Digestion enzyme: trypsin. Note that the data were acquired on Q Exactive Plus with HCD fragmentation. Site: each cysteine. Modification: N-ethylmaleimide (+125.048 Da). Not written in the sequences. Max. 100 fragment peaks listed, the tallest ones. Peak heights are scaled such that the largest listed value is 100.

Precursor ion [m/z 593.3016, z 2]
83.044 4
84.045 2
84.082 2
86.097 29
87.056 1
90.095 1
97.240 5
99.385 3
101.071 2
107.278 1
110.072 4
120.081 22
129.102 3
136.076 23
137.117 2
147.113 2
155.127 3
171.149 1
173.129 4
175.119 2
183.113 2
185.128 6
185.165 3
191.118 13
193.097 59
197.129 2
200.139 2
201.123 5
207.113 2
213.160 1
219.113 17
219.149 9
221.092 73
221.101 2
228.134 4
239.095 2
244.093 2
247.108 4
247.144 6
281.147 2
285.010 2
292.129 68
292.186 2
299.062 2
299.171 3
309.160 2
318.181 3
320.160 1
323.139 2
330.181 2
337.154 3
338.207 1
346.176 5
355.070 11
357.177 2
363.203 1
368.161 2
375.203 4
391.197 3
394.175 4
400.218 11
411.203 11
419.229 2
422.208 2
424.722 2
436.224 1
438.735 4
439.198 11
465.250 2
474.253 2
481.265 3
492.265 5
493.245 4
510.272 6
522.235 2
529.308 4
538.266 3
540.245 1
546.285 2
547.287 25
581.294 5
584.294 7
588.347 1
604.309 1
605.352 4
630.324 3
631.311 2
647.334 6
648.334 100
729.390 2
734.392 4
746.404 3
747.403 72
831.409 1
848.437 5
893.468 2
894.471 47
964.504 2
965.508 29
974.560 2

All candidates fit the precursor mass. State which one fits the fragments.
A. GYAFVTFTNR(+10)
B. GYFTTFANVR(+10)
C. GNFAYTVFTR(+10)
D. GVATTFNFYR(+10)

GYAFVTFTNR(+10), option A. Matches among the b and y ions: 12 for A, 4 for B, 1 for C and 2 for D.

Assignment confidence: 0.99
Fragment matches: y1 (185.128) | y2 (299.171) | y3 (400.218) | y4 (547.287) | y5 (648.334) | y6 (747.403) | y7 (894.471) | y8 (965.508) | b2 (221.092) | b3 (292.129) | b4 (439.198) | b5 (538.266) | y5-H2O (630.324) | y5-NH3 (631.311) | y6-H2O (729.390) | y7-H2O^2+ (438.735) | y8-H2O^2+ (474.253) | a2 (193.097) | a4 (411.203) | a5 (510.272) | parent-H2O^2+ (584.294) | int VT-CO (173.129) | int VT-H2O (183.113) | int AF-CO (191.118) | int VT (201.123) | int AF (219.113) | int FV-CO (219.149) | int FV (247.144) | int AFV (318.181) | int AFVT (419.229) | imm(N) (87.056) | imm(F) (120.081) | imm(Y) (136.076)